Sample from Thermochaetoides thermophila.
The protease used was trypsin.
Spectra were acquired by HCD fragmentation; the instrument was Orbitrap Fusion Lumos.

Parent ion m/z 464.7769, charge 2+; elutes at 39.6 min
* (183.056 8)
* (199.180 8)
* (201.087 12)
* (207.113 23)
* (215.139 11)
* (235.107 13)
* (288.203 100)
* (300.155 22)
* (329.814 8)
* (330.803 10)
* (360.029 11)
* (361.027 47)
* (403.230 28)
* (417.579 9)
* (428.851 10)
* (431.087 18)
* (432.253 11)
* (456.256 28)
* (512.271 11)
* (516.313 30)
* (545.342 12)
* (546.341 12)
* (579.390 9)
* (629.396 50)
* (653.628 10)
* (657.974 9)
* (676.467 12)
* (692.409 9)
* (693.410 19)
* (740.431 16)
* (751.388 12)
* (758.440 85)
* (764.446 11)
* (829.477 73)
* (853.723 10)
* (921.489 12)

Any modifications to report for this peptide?
No, nothing to report.

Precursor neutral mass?
927.539 Da, from (m/z − 1.00728) × 2.

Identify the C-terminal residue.
That is arginine (R).

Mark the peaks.
* 288.203 = y2 +LR
* 403.230 = y3 +D
* 516.313 = y4 +L
* 629.396 = y5 +L
* 758.440 = y6 +E
* 829.477 = y7 +A
* 300.155 = b3 +VAE
* 740.431 = y6-18
* 201.087 = internal AE

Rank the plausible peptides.
VAELLDLR, 99%

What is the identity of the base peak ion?
Identity of m/z 288.203: y2 - the last 2 residues (LR), charge 1+.

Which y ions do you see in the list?
y2, y3, y4, y5, y6 and y7.

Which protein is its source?
Fatty acid oxygenase-like protein (CTHT_0019380, G0S322, Chaetomium thermophilum), residues 769 to 776.